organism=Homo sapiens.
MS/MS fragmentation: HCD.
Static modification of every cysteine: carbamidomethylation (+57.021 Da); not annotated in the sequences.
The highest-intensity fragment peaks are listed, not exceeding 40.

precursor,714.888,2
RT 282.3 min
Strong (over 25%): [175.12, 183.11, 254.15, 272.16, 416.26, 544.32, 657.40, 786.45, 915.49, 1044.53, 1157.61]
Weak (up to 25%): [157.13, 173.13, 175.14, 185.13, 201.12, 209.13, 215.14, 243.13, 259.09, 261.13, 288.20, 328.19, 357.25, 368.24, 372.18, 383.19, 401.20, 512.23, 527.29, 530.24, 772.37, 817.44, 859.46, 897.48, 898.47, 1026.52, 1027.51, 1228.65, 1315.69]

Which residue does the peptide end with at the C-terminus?
Arginine, written R.

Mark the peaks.
* 157.13 = AL-CO internal
* 173.13 = a_2
* 175.12 = y_1
* 183.11 = b_2-H2O
* 185.13 = AL internal
* 201.12 = b_2
* 215.14 = LE-CO internal
* 243.13 = LE internal
* 254.15 = b_3-H2O
* 259.09 = EE internal
* 272.16 = b_3
* 288.20 = y_2
* 372.18 = LEE internal
* 401.20 = SALE internal
* 416.26 = y_3
* 527.29 = y_4-NH3
* 544.32 = y_4
* 657.40 = y_5
* 772.37 = b_7
* 786.45 = y_6
* 897.48 = y_7-H2O
* 898.47 = y_7-NH3
* 915.49 = y_7
* 1026.52 = y_8-H2O
* 1027.51 = y_8-NH3
* 1044.53 = y_8
* 1157.61 = y_9
* 1228.65 = y_10
* 1315.69 = y_11

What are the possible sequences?
ISALEEQ[+0.9840]LQQIR (high, 99%)